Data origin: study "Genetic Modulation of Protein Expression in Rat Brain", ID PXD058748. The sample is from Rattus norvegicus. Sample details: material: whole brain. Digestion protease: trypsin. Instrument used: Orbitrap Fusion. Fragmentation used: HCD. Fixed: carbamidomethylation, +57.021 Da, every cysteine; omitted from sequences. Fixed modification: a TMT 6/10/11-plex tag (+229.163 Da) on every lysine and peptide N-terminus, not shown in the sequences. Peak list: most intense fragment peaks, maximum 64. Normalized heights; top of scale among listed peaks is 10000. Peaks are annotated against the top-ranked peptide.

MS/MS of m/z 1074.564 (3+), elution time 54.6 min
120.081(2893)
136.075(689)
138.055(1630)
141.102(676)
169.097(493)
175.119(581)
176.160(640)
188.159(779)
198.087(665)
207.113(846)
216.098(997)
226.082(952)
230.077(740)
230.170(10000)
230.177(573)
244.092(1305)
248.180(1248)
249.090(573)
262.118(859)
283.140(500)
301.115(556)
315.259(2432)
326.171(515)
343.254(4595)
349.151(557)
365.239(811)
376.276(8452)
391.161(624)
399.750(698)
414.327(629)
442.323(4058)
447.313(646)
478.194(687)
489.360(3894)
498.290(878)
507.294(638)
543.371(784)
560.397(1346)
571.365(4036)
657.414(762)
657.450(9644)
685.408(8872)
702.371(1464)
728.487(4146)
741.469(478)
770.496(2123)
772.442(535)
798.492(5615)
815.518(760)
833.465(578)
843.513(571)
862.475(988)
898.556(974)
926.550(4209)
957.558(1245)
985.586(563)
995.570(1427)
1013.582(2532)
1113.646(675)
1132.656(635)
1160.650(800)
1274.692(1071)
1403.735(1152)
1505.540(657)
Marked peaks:
- Imm-F, 120.081
- int(AP-CO), 141.102
- int(AP), 169.097
- int(QS-H2O), 198.087
- int(QS), 216.098
- int(EN-H2O), 226.082
- int(ND), 230.077
- cleaved tag, 230.170
- int(EN), 244.092
- int(M[+15.9949]T), 249.090
- int(FN), 262.118
- int(NDA), 301.115
- a1, 315.259
- b1, 343.254
- int(SFN), 349.151
- y1, 376.276
- int(FNE), 391.161
- a2, 414.327
- b2, 442.323
- int(SFNE), 478.194
- y2, 489.360
- a3, 543.371
- y3, 560.397
- b3, 571.365
- a4, 657.414
- y4, 657.450
- b4, 685.408
- y5, 728.487
- a5, 770.496
- b5, 798.492
- y6, 843.513
- a6, 898.556
- b6, 926.550
- y7, 957.558
- a7, 985.586
- b7-H2O, 995.570
- b7, 1013.582
- y9, 1113.646
- a8, 1132.656
- b8, 1160.650
- b9, 1274.692
- b10, 1403.735
First choice: IVENLQSFNEITAM[+15.9949]TGDGVNDAPALK
Estimated probability: 99%
Monoisotopic mass: 3220.6691 Da; Explained intensity: 85%; Bond coverage: 18 of 25; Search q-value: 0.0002; Organism: Rattus norvegicus; Residues the ladder does not order: I11-D17, G18-V19